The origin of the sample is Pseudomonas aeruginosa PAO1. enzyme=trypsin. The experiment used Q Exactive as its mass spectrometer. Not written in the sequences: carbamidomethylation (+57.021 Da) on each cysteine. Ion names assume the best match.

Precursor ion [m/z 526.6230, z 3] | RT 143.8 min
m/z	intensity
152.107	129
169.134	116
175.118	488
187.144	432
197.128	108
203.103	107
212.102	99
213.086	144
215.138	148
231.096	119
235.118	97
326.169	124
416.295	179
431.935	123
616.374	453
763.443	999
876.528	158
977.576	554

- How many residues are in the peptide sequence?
  Number of residues: 14.

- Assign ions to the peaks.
  - 175.118: y1
- 416.295: y3
- 616.374: y5
- 763.443: y6
- 876.528: y7
- 977.576: y8
- 215.138: b2
- 197.128: b2-H2O
- 326.169: b3-H2O
- 187.144: a2
- 203.103: int TE-CO
- 213.086: int TE-H2O
- 231.096: int TE

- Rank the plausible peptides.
  1) LTEGAETLFAELKR (prob. 99%)

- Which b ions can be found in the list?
  b2.